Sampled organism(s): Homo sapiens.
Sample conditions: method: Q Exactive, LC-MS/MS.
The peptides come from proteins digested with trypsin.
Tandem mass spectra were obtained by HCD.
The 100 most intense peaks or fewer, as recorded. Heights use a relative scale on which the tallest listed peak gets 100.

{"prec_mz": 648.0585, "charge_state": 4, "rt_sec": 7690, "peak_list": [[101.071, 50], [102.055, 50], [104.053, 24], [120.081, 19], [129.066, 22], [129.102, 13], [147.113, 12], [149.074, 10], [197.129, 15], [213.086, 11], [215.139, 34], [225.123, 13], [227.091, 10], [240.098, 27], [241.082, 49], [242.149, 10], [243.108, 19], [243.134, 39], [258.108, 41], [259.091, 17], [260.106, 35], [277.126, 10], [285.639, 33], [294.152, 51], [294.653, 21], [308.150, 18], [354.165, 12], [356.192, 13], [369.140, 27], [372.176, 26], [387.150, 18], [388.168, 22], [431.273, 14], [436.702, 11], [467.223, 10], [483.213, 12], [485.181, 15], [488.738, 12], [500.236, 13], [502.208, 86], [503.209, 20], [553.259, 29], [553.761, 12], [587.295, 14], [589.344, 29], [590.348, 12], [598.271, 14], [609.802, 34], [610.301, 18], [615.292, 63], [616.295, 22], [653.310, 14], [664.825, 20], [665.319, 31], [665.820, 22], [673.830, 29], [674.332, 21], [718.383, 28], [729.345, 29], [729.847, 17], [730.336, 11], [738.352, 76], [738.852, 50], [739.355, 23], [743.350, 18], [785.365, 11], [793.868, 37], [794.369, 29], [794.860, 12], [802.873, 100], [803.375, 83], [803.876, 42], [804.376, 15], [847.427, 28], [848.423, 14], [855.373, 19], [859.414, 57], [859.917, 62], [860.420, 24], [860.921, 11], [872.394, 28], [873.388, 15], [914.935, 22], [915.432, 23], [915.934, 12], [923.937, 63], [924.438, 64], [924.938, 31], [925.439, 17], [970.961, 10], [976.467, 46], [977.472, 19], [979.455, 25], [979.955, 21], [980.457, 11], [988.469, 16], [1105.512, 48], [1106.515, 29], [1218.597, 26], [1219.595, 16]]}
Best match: MQQNIQELEEQLEEEESARQK, very strong
Molecular formula: C105H173N31O43S; Calculated mass: 2588.2024 Da; Matched intensity: 87%; Cleavages seen: 17 of 20; Protein's organism: Homo sapiens; Measured neutral mass: 2588.205 Da; Residues whose order the peaks leave open: M1-Q2, S17-A18, R19-Q20
Labelled peaks: 101.071 -> imm Q, 102.055 -> imm E, 104.053 -> imm M, 129.102 -> y1-H2O, 147.113 -> y1, 215.139 -> internal-EL-CO, 225.123 -> internal-EL-H2O, 240.098 -> internal-QE-H2O, 241.082 -> internal-EE-H2O, 242.149 -> internal-IQ, 243.108 -> internal-QN, 243.134 -> internal-EL, 258.108 -> internal-QE, 259.091 -> internal-EE, 260.106 -> b2, 354.165 -> internal-ELE-H2O, 356.192 -> internal-QNI, 369.140 -> internal-EEQ-H2O, 372.176 -> internal-ELE, 387.150 -> internal-EEQ, 388.168 -> b3, 431.273 -> y3, 485.181 -> b4-NH3, 488.738 -> y8^2+, 500.236 -> internal-QELE, 502.208 -> b4, 503.209 -> b4 M+1, 553.259 -> y9^2+, 553.761 -> y9^2+ M+1, 587.295 -> a5, 589.344 -> y5, 590.348 -> y5 M+1, 598.271 -> b5-NH3, 609.802 -> y10^2+, 610.301 -> y10^2+ M+1, 615.292 -> b5, 616.295 -> b5 M+1, 664.825 -> y11-H2O^2+, 665.319 -> y11-NH3^2+, 665.820 -> y11-NH3^2+ M+1, 673.830 -> y11^2+, 674.332 -> y11^2+ M+1, 718.383 -> y6, 729.345 -> y12-H2O^2+, 729.847 -> y12-H2O^2+ M+1, 738.352 -> y12^2+, 738.852 -> y12^2+ M+1, 739.355 -> y12^2+ M+2, 743.350 -> b6, 793.868 -> y13-H2O^2+, 794.369 -> y13-H2O^2+ M+1, 802.873 -> y13^2+, 803.375 -> y13^2+ M+1, 803.876 -> y13^2+ M+2, 804.376 -> y13^2+ M+3, 847.427 -> y7, 848.423 -> y7 M+1, 855.373 -> b7-NH3, 859.414 -> y14^2+, 859.917 -> y14^2+ M+1, 860.420 -> y14^2+ M+2, 860.921 -> y14^2+ M+3, 872.394 -> b7, 914.935 -> y15-H2O^2+, 915.432 -> y15-H2O^2+ M+1, 915.934 -> y15-H2O^2+ M+2, 923.937 -> y15^2+, 924.438 -> y15^2+ M+1, 924.938 -> y15^2+ M+2, 925.439 -> y15^2+ M+3, 976.467 -> y8, 977.472 -> y8 M+1, 979.455 -> y16-NH3^2+, 979.955 -> y16-NH3^2+ M+1, 980.457 -> y16-NH3^2+ M+2, 1105.512 -> y9, 1106.515 -> y9 M+1, 1218.597 -> y10, 1219.595 -> y10 M+1